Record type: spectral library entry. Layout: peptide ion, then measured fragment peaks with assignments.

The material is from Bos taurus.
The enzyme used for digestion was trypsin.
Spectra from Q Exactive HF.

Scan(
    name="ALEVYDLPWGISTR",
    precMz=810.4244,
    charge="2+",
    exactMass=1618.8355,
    data=[(116.07, 7), (120.08, 58), (129.10, 40), (129.25, 8), (130.06, 9), (130.09, 10), (133.06, 8), (136.08, 26, "Imm-Y"), (141.10, 8), (147.11, 31), (156.49, 7), (157.13, 39, "a2+"), (159.09, 21, "Imm-W"), (171.15, 7), (173.13, 9), (175.12, 22, "y1+"), (183.15, 20), (185.09, 12), (185.13, 62, "b2+"), (197.13, 9), (199.18, 9), (201.12, 39), (211.14, 18), (212.97, 38), (216.10, 11), (226.08, 18), (226.12, 11), (227.07, 9), (227.18, 8), (228.13, 9), (229.12, 31), (242.15, 13), (243.11, 11), (244.09, 44), (260.20, 8), (262.14, 23), (275.10, 9), (279.10, 7), (299.17, 8), (303.58, 8), (314.17, 37, "b3+"), (342.20, 12, "int. LEV"), (356.22, 9), (358.16, 8), (363.20, 8, "y3+"), (373.28, 9), (391.16, 14), (399.20, 8), (401.22, 8), (409.21, 12), (446.27, 11), (453.17, 12), (462.19, 8), (496.24, 35), (528.21, 9), (540.25, 11), (575.31, 9), (595.31, 8, "y10-H2O++"), (600.33, 21), (628.69, 9), (652.33, 28), (653.32, 11), (658.32, 10), (671.30, 12), (685.37, 21), (691.33, 9, "b6+"), (703.37, 18), (730.41, 10), (739.36, 38), (782.40, 9), (801.38, 9), (816.44, 100, "y7+"), (824.43, 11), (842.53, 9), (850.40, 8), (870.88, 13), (929.52, 32, "y8+"), (930.51, 13), (945.50, 12), (963.91, 18), (971.57, 14), (980.52, 10), (981.45, 11), (1023.48, 10), (1044.54, 31, "y9+"), (1047.46, 12), (1078.52, 14), (1092.57, 15), (1207.61, 61, "y10+"), (1306.66, 14, "y11+"), (1435.71, 9, "y12+")]
)
Reliability: firm